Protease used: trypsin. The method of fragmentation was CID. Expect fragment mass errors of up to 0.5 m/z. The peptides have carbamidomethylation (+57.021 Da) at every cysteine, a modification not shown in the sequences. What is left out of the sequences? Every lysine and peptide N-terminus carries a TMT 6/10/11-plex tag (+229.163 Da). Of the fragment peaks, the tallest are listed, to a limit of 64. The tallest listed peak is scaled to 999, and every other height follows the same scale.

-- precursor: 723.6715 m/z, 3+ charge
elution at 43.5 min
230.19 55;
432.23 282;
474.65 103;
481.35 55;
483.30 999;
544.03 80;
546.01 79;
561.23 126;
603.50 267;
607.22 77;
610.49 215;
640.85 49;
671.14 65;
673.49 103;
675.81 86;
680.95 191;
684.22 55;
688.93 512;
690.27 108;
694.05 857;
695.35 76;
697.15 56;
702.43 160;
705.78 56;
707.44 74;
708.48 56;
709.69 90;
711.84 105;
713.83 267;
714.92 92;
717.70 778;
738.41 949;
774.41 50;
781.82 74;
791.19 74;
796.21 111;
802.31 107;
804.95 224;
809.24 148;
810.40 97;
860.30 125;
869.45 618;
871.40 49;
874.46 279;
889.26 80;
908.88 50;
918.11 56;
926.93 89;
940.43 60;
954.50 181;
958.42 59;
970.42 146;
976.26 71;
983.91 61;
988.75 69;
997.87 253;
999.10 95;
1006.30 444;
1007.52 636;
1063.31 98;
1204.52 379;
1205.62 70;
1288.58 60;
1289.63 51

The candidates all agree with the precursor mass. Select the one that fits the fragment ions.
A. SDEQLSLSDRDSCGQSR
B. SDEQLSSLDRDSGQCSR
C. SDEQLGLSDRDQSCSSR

Chosen: B (SDEQLSSLDRDSGQCSR).

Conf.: high
Ions assigned: y8^2+ 483.30, b11^2+ 738.41, y6 694.05, parent-18^3+ 717.70, y15^2+ 869.45, b9 1204.52, b2 432.23, b14^2+ 874.46, b16^2+ 997.87, y14^2+ 804.95, b10^2+ 680.95, b15^2+ 954.50, y7 809.24, b3 561.23, y15-18^2+ 860.30, b5 802.31, y8-17^2+ or y8-18^2+ 474.65, y9-17 1063.31, y16^2+ 926.93, b6 889.26, y5 607.22, b12^2+ 781.82, y7-18 791.19, b9 13C 1205.62, b7-18 958.42, y12^2+ 684.22, a5 774.41, b6-18 871.40, y11^2+ 640.85